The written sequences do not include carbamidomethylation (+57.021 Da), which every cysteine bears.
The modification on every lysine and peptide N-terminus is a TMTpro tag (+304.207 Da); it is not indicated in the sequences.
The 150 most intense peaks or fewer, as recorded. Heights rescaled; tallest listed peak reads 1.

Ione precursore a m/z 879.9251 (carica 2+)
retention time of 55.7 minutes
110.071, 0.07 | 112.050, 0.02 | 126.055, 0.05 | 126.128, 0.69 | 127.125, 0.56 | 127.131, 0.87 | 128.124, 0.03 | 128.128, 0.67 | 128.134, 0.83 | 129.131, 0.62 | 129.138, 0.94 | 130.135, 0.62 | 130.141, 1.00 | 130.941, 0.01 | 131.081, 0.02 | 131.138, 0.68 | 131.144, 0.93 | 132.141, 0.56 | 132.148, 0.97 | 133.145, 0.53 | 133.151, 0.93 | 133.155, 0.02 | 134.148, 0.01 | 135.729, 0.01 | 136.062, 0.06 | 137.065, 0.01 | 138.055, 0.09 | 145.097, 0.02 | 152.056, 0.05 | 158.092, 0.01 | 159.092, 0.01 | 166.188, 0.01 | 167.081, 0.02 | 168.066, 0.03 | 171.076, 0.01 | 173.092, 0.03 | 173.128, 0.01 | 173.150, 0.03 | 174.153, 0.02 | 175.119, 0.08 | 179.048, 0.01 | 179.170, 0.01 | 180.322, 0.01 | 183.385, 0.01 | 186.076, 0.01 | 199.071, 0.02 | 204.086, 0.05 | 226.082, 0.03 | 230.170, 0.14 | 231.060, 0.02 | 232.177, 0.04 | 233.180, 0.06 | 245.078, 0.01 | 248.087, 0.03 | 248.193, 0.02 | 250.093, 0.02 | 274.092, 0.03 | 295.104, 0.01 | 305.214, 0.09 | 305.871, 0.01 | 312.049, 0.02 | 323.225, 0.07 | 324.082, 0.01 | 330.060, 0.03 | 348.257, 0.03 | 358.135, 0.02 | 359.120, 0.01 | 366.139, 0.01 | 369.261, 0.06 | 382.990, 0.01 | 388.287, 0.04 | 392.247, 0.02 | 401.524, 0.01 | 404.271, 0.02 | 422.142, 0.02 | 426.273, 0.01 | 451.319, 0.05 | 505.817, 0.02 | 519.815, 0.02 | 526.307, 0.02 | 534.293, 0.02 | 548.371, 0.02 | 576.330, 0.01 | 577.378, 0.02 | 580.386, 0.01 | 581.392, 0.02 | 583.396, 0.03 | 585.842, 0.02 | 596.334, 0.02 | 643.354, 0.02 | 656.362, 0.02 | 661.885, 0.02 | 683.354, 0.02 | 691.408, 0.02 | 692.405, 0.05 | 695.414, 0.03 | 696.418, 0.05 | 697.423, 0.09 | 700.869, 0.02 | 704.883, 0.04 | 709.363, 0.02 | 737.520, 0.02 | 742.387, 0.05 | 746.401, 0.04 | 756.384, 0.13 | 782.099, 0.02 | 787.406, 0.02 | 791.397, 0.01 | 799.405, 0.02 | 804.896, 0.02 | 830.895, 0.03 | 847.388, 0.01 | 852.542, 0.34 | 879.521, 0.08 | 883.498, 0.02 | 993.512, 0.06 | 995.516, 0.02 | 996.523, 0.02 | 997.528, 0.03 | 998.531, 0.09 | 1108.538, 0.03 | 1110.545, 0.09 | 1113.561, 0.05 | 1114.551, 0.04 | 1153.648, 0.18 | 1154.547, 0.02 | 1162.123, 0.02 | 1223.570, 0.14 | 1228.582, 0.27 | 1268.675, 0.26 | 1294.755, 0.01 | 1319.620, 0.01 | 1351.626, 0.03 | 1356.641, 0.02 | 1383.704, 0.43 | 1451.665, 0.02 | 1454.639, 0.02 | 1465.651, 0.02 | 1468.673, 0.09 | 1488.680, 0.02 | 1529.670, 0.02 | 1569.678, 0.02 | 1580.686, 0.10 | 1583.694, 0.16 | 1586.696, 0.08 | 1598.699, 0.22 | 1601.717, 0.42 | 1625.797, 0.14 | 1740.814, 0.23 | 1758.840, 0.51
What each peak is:
- 248.087: y2+ +ND
- 737.520: b1+ +K
- 852.542: b2+ +D
- 1153.648: b4+ +WD
- 1268.675: b5+ +D
- 1383.704: b6+ +D
- 756.384: b7++ +Q
- 1625.797: b8+ +N
- 231.060: y2-NH3+
- 358.135: y3-H2O+
- 359.120: y3-NH3+
- 683.354: b6-H2O++
- 804.896: b8-NH3++
- 1758.840: precursor+
- 159.092: W immonium
- 305.214: intact tag
- 126.128: reporter ion
- 127.125: reporter ion
- 127.131: reporter ion
- 128.124: reporter ion
- 128.128: reporter ion
- 128.134: reporter ion
- 129.131: reporter ion
- 129.138: reporter ion
- 130.135: reporter ion
- 130.141: reporter ion
- 131.138: reporter ion
- 131.144: reporter ion
- 132.141: reporter ion
- 132.148: reporter ion
- 133.145: reporter ion
- 133.151: reporter ion
- 133.155: reporter ion
- 134.148: reporter ion
Interpretation: KDWDDDQND (99%)
Modified residues: only the fixed ones
Chemical formula: C62[13C]14H113N15[15N]4O28
Monoisotopic mass: 1757.8354 Da
Error: +0.2 ppm
Intensity explained: 74%
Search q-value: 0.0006
Protein: T-complex protein 1 subunit theta (Cct8, D4ACB8)
Position in protein: 540-548
Measured neutral mass: 1757.836 Da

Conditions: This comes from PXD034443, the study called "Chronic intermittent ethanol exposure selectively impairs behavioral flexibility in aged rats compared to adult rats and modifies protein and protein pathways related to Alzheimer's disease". Taxonomy: Rattus norvegicus. Experimental condition: material: hippocampus; time: aged (70 weeks old at start); extract: phosphopeptide enrichment; tmt mix: ethanol gavage and water gavage rats; fraction: 4. Protein cleavage by trypsin. Acquisition was done on Q Exactive HF.